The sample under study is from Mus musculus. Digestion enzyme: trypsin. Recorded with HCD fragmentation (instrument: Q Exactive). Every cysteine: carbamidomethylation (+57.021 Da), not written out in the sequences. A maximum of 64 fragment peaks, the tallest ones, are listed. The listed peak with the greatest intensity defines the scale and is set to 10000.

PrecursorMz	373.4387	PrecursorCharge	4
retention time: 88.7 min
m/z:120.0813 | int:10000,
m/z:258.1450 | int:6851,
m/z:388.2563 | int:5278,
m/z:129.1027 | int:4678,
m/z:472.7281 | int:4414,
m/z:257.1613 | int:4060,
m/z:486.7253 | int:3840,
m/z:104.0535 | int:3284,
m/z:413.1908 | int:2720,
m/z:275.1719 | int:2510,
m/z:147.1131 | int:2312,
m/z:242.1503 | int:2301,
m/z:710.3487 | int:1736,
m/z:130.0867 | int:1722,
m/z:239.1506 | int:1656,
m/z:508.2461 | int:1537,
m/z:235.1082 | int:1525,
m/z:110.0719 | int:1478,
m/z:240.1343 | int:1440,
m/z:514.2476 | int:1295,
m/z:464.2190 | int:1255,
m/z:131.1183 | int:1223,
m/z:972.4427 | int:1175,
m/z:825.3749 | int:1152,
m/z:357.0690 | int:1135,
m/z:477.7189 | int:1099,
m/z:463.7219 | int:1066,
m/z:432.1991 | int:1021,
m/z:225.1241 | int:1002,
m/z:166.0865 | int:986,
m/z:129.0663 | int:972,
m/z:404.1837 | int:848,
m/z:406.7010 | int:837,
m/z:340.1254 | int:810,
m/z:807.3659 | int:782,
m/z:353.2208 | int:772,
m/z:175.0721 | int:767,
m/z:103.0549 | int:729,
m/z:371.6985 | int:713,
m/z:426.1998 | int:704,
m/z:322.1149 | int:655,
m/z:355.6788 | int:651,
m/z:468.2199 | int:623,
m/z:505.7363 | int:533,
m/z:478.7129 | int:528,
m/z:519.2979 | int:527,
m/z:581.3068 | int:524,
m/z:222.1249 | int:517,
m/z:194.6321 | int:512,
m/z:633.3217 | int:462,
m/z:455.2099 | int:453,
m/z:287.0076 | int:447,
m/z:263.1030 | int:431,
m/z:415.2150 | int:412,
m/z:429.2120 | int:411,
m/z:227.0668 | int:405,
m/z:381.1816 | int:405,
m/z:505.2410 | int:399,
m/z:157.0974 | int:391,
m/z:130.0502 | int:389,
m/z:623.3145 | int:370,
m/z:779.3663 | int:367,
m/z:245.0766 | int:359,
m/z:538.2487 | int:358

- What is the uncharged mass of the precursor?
  Using (m/z − 1.00728) × 4, the mass is 1489.726 Da.

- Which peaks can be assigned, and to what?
  147.1131 = y1 +K, 275.1719 = y2 +Q, 388.2563 = y3 +I, 194.6321 = y3 2+, 519.2979 = y4 +M, 340.1254 = b3 +DSH, 468.2199 = b4 +K, 581.3068 = b5 +L, 710.3487 = b6 +E, 355.6788 = b6 2+, 825.3749 = b7 +D, 413.1908 = b7 2+, 972.4427 = b8 +F, 486.7253 = b8 2+, 129.1027 = y1-H2O, 130.0867 = y1-NH3, 257.1613 = y2-H2O, 258.1450 = y2-NH3, 322.1149 = b3-H2O, 807.3659 = b7-H2O, 404.1837 = b7-H2O 2+, 477.7189 = b8-H2O 2+, 175.0721 = a2, 227.0668 = internal ED-H2O, 235.1082 = internal DF-CO, 242.1503 = internal IQ, 245.0766 = internal ED, 263.1030 = internal DF, 104.0535 = imm(M), 110.0719 = imm(H), 120.0813 = imm(F)

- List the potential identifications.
  DSHKLEDFMIQK
Confidence in the match: secure, 99%

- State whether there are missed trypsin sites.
  1 missed, following K4.